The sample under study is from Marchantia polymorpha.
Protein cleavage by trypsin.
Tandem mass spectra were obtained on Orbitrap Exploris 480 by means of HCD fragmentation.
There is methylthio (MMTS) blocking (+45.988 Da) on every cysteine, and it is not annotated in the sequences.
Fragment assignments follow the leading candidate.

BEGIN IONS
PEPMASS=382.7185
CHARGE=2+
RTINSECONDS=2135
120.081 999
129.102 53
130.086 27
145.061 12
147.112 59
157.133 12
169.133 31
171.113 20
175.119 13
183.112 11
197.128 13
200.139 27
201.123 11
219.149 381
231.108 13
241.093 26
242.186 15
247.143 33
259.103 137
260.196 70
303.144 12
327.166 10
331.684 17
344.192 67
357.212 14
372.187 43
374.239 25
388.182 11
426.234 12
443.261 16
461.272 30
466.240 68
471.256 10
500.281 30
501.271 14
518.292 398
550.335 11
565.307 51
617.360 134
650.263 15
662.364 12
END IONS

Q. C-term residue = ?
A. It is lysine (K).

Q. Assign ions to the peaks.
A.
ion	m/z
y1	147.112
y2	260.196
y3	374.239
y4	461.272
y5	518.292
y6	617.360
b2	247.143
y1-H2O	129.102
y1-NH3	130.086
y2-H2O	242.186
y3-NH3	357.212
y4-H2O	443.261
y5-H2O	500.281
a2	219.149
GS internal	145.061
GSN-H2O internal	241.093
GSN internal	259.103
GSNL internal	372.187
imm(F)	120.081

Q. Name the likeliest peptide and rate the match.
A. FVGSNLK (confidence 99%)

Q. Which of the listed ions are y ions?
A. y1, y2, y3, y4, y5 and y6.